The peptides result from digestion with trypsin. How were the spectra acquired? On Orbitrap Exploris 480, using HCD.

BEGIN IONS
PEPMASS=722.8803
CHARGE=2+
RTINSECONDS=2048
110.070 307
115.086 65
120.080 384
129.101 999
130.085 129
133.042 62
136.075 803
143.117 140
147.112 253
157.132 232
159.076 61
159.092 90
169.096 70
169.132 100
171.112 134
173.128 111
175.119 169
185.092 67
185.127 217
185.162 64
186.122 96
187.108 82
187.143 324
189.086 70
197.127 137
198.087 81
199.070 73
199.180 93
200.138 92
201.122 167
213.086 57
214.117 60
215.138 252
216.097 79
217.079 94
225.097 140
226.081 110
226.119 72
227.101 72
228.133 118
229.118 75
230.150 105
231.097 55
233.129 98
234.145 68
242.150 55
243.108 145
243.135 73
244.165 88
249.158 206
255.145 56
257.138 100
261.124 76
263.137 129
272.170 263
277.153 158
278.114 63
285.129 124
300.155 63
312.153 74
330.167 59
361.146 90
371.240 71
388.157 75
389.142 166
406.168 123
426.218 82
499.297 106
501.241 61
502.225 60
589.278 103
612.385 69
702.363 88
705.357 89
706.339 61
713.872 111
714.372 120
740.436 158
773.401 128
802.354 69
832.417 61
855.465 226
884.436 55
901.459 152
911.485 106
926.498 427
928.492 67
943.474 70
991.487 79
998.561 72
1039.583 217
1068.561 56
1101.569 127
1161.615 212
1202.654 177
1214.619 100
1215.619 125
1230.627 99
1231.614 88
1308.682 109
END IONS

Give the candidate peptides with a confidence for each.
TLESLQALYGHGR (0.99)

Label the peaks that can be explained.
- 110.07: imm. H
- 136.08: imm. Y
- 175.12: y1
- 187.14: a2
- 197.13: b2-H2O
- 215.14: b2
- 426.22: y4
- 589.28: y5
- 702.36: y6
- 713.87: parent-H2O²⁺
- 714.37: parent-H2O²⁺ M+1
- 773.40: y7
- 884.44: y8-NH3
- 901.46: y8
- 1101.57: y10

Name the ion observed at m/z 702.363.
m/z 702.363 is assigned as y6, that is, the last 6 residues (LYGHGR), charge 1+.